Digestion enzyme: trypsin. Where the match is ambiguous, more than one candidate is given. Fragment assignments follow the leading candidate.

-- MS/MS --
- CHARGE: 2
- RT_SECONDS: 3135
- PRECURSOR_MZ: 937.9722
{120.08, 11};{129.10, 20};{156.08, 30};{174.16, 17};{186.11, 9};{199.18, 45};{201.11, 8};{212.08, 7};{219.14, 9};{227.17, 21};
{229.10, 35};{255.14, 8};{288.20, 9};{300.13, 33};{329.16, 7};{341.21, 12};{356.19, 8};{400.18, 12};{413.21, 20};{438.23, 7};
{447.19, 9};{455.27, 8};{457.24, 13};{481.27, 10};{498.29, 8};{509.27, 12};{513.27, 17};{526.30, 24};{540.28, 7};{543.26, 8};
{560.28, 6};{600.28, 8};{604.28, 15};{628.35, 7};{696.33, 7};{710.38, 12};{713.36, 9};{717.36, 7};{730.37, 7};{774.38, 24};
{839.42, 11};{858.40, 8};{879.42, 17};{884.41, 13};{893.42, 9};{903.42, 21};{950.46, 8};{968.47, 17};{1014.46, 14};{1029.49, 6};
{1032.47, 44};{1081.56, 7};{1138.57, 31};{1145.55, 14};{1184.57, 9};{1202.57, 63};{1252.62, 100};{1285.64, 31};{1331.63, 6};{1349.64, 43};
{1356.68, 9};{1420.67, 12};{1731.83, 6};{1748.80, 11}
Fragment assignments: 156.08 = y1 +H, 356.19 = y3 +TV, 457.24 = y4 +T, 604.28 = y5 +M[+15.9949], 717.36 = y6 +L, 774.38 = y7 +G, 903.42 = y8 +E, 1032.47 = y9 +E, 1145.55 = y10 +I, 1202.57 = y11 +G, 1349.64 = y12 +F, 1420.67 = y13 +A, 227.17 = b2 +II, 341.21 = b3 +N, 455.27 = b4 +N, 526.30 = b5 +A, 540.28 = y5-CH4SO, 710.38 = y7-CH4SO, 839.42 = y8-CH4SO, 968.47 = y9-CH4SO, 1014.46 = y9-H2O, 1081.56 = y10-CH4SO, 1138.57 = y11-CH4SO, 1184.57 = y11-H2O, 1285.64 = y12-CH4SO, 1331.63 = y12-H2O, 1356.68 = y13-CH4SO, 438.23 = b4-NH3, 509.27 = b5-NH3, 713.36 = b7-NH3, 300.13 = int. NNA, 120.08 = imm. F
Candidates:
1. IINNAFGIEEGLM[+15.9949]TTVH (very strong)
Modifications: oxidation on M13 | Calculated mass: 1873.9244 Da | Mass error: +2.9 ppm | Bond coverage: 14 of 16 | Measured neutral mass: 1873.930 Da | Peptide ends: one end was not made by the enzyme | Residues the ladder does not order: T15-V16